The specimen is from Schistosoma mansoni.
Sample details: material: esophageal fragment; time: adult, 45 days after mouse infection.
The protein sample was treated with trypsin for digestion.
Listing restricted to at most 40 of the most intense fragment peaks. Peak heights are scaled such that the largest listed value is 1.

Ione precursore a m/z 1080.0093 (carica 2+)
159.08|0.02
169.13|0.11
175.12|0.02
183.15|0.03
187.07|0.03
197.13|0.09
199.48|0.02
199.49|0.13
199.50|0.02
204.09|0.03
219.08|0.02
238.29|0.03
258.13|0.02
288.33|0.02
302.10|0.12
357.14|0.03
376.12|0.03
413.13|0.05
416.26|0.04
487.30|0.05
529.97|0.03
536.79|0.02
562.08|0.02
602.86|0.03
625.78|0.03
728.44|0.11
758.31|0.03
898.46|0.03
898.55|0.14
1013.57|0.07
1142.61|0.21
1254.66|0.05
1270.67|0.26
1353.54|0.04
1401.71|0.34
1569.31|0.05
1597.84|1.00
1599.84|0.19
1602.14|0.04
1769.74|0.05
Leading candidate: N[Deamidated]ADMEPVMQEDAVQIAAVAR (prob. 0.98)
Calculated monoisotopic mass: 2158.0035 Da
Mass error: +0.3 ppm
Matched intensity: 73%
Bond coverage: 12 of 19
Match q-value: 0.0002
Precursor neutral mass: 2158.004 Da
Order not fixed by the main ion series: N1-A2, M4-E5, P6-V7, A12-V13, Q14-I15, A17-A19
Fragment assignments:
159.08|0.02 a2
169.13|0.11 PV-CO internal
175.12|0.02 y1
183.15|0.03 unassigned
187.07|0.03 b2
197.13|0.09 PV internal
199.48|0.02 unassigned
199.49|0.13 unassigned
199.50|0.02 unassigned
204.09|0.03 unassigned
219.08|0.02 unassigned
238.29|0.03 unassigned
258.13|0.02 unassigned
288.33|0.02 unassigned
302.10|0.12 b3
357.14|0.03 unassigned
376.12|0.03 DME internal
413.13|0.05 unassigned
416.26|0.04 y4
487.30|0.05 y5
529.97|0.03 unassigned
536.79|0.02 unassigned
562.08|0.02 unassigned
602.86|0.03 unassigned
625.78|0.03 unassigned
728.44|0.11 y7
758.31|0.03 b7
898.46|0.03 unassigned
898.55|0.14 y9
1013.57|0.07 y10
1142.61|0.21 y11
1254.66|0.05 unassigned
1270.67|0.26 y12
1353.54|0.04 unassigned
1401.71|0.34 y13
1569.31|0.05 unassigned
1597.84|1.00 y15
1599.84|0.19 unassigned
1602.14|0.04 unassigned
1769.74|0.05 unassigned